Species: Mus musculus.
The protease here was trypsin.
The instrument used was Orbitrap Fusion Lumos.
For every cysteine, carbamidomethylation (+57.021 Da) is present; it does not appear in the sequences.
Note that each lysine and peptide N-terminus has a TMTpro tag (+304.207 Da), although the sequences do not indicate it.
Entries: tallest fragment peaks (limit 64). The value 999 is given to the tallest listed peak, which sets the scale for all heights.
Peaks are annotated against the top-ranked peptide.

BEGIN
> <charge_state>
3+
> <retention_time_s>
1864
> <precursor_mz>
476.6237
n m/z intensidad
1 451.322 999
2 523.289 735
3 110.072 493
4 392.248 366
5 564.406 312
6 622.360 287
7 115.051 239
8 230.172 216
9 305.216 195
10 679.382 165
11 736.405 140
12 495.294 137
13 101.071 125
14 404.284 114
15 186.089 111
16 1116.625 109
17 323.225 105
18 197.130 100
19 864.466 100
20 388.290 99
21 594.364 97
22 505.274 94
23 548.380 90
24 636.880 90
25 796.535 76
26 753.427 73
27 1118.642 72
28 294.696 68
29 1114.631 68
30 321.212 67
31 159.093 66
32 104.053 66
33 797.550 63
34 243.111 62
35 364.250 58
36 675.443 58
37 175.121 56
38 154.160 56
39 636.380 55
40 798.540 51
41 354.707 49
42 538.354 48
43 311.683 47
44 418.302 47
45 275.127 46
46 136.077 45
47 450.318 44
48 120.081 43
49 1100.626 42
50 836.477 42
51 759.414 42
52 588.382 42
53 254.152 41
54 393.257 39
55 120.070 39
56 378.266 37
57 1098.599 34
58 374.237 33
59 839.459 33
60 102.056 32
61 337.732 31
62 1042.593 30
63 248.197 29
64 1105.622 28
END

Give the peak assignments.
y1 (451.322), y2 (564.406), b1 (392.248), b2 (523.289), b3 (622.360), b4 (679.382), b5 (736.405), b6 (864.466), y3-NH3 (675.443), b2-H2O (505.274), a1 (364.250), a2 (495.294), a3 (594.364), internal GG (115.051), internal GQ (186.089), internal GGQ (243.111), immonium Q (101.071), immonium M (104.053), tag ion (305.216)

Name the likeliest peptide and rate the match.
SMVGGQLK [99%]

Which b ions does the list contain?
b1, b2, b3, b4, b5 and b6.

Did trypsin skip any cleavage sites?
There are none.

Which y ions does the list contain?
y1 and y2.